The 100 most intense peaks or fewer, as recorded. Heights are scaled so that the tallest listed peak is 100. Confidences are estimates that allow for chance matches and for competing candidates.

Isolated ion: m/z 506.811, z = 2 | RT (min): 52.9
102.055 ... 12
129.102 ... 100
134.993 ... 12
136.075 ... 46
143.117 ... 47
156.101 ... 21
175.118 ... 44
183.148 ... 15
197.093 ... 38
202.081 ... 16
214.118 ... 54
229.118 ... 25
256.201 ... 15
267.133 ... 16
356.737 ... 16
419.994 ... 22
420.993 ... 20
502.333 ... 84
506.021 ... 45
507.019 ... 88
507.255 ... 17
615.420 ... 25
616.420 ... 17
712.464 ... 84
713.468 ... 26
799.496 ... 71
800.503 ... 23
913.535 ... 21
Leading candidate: VNSPITLLR - 99%
Calculated monoisotopic mass: 1011.6077 Da; Bonds covered: 6 of 8; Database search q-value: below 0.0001; Species: Homo sapiens; Measured neutral mass: 1011.607 Da; Order not fixed by the main ion series: T6-L8
Ion assignments: 175.118 is y1+ | 197.093 is b2-NH3+ | 202.081 is int(NS) | 214.118 is b2+ | 356.737 is y6++ | 502.333 is y4+ | 615.420 is y5+ | 616.420 is y5+ isotope | 712.464 is y6+ | 713.468 is y6+ isotope | 799.496 is y7+ | 800.503 is y7+ isotope | 913.535 is y8+

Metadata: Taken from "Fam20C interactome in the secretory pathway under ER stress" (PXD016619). The sample derives from Homo sapiens. Anti-FLAG immunoprecipitation from HepG2 lysates, SDS-PAGE, in-gel trypsin digestion; nano-LC on C18 column, Q Exactive, data-dependent top-20 HCD, positive mode. Experimental condition: strain: HepG2; material: cells; genotype: FLAG-tagged Fam20C overexpression; extract: anti-FLAG immunoprecipitation, in-gel digest. Digestion was done with trypsin. Instrument = Q Exactive; fragmentation = HCD.